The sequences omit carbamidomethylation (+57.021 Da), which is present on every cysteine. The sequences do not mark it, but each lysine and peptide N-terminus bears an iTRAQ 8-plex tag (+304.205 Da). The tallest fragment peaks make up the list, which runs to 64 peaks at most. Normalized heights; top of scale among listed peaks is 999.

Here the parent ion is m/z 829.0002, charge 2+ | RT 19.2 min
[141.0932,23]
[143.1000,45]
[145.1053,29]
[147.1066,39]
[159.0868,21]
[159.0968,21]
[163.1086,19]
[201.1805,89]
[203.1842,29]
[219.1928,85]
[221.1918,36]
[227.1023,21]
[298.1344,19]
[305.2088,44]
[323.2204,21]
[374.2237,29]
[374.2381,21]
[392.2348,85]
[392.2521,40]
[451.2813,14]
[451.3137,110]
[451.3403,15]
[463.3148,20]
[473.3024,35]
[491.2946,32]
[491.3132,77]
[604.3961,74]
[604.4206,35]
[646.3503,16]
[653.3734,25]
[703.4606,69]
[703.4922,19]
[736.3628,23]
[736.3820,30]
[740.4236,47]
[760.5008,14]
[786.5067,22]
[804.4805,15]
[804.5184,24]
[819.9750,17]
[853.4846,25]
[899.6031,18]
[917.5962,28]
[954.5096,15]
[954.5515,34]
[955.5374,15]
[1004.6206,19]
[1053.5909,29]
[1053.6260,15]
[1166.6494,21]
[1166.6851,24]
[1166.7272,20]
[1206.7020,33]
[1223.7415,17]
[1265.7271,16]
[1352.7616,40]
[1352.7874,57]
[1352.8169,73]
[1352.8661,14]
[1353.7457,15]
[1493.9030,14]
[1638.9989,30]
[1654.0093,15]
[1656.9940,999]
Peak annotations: [(392.2521, "b1"), (451.3137, "y1"), (463.3148, "a2"), (473.3024, "b2-H2O"), (491.3132, "b2"), (604.3961, "b3"), (653.3734, "y3"), (703.4606, "b4"), (740.4236, "y4"), (786.5067, "b5-H2O"), (804.5184, "b5"), (853.4846, "y5"), (899.6031, "b6-H2O"), (917.5962, "b6"), (954.5515, "y6"), (1004.6206, "b7"), (1053.6260, "y7"), (1166.6851, "y8"), (1206.7020, "b9"), (1656.9940, "p")]
Matches:
1) SVIVTISSDK (confidence 99%)
Modified residues: only the fixed ones | Molecular formula: C59[13C]14H129N17[15N]2O23 | Share of listed intensity explained: 57% | Bonds covered: 8 of 9 | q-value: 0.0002 | Protein match: ATP synthase subunit gamma (Ahy_B10g105266, A0A444X7K4) | Neutral mass: 1655.986 Da

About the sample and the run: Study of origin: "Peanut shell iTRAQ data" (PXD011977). Source organism: Arachis hypogaea. The sample: run type: fraction series; material: shell; extract: high-pH reversed-phase peptide fraction; itraq channels: mixed treatment conditions. The protease used was trypsin. Instrument for these spectra: TripleTOF 5600.